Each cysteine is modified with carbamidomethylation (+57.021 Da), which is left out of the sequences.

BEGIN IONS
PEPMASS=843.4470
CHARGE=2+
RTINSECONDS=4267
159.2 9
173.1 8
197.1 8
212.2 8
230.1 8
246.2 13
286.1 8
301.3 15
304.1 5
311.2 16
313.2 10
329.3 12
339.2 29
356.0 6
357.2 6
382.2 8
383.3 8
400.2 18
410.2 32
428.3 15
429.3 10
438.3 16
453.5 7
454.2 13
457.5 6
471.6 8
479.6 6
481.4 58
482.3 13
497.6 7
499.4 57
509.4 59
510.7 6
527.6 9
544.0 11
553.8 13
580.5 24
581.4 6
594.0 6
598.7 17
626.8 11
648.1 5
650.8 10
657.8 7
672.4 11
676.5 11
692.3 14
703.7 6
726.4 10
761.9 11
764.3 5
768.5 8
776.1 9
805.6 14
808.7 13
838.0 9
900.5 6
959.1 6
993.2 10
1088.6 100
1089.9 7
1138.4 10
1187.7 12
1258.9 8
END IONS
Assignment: AASVVAVPSVEPEAFGR
Certainty: probable
Not ruled out: none close
Calculated monoisotopic mass: 1684.8784 Da
Error: +0.6 ppm
Bonds covered: 7 of 16
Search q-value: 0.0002
Neutral mass: 1684.879 Da
Peak annotations: 676.5 is y6 | 805.6 is y7 | 1088.6 is y10 | 1187.7 is y11 | 1258.9 is y12 | 230.1 is b3 | 329.3 is b4 | 428.3 is b5 | 499.4 is b6 | 598.7 is b7 | 212.2 is b3-H2O | 311.2 is b4-H2O | 410.2 is b5-H2O | 481.4 is b6-H2O | 580.5 is b7-H2O | 1089.9 is b12-H2O | 301.3 is a4 | 400.2 is a5 | 471.6 is a6 | 482.3 is b6-H2O isotope | 581.4 is b7-H2O isotope

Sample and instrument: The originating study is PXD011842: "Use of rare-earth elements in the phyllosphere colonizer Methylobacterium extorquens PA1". The sample originates from Methylorubrum extorquens PA1. The sample: strain: PA1; material: bacterial cells. Peptides were generated by digestion with trypsin. Fragmentation: HCD; instrument: Orbitrap Fusion. Expect fragment mass errors of up to 0.5 m/z.